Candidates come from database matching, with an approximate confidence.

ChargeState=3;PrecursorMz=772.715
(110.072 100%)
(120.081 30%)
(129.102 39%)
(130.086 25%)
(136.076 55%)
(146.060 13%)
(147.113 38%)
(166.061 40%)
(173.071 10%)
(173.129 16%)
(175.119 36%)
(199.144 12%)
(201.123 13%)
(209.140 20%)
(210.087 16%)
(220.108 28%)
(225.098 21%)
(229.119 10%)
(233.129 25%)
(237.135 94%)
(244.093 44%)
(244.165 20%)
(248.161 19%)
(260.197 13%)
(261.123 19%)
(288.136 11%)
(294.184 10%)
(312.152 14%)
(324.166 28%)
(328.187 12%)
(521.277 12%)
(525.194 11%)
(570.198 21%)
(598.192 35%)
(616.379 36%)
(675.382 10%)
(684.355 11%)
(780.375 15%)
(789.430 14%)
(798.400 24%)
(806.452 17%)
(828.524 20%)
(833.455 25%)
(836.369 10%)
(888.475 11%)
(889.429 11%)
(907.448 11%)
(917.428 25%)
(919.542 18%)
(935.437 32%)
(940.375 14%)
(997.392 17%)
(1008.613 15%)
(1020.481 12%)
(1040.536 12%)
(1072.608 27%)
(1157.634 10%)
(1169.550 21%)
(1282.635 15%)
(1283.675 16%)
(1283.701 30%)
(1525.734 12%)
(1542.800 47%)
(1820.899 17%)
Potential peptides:
- VHSPFETHVIINEEYC[+57.0215]ITK - 90%
PTMs: carbamidomethylation on C16 | Molecular formula: C104H158N26O32S | Monoisotopic mass: 2315.1256 Da | Intensity explained: 40% | Backbone bonds with an ion: 8 of 18 | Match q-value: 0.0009 | Source protein: SFRICE_019971 (SFRICE_019971, A0A2H1VFN3) | Protein positions: 487-505 | Protein's organism: Spodoptera frugiperda | Measured neutral mass: 2315.123 Da | Order not fixed by the main ion series: V1-H2, P4-H8, I11-Y15, C16-I17
Peak assignments:
| m/z | ion |
|---|---|
| 110.072 | imm(H) |
| 120.081 | imm(F) |
| 129.102 | y(1)-H2O |
| 130.086 | y(1)-NH3 |
| 136.076 | imm(Y) |
| 147.113 | y(1) |
| 209.140 | a(2) |
| 237.135 | b(2) |
| 248.161 | y(2) |
| 324.166 | b(3) |
| 521.277 | y(4) |
| 780.375 | b(7)-H2O |
| 889.429 | b(15)-H2O++ |
| 907.448 | a(8) |
| 917.428 | b(8)-H2O |
| 935.437 | b(8) |
| 1169.550 | y(9) |
| 1282.635 | y(10) |

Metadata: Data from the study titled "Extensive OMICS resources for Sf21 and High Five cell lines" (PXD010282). The study covers Spodoptera frugiperda and Trichoplusia ni. Recorded for this sample: strain: Sf21; material: cells; extract: tryptic peptides, high pH reversed-phase prefractionated; method: MaxQuant Andromeda peak list, HCD FTMS. The digestion used trypsin. Fragments with a clear isotope pattern were recalculated as singly charged ions.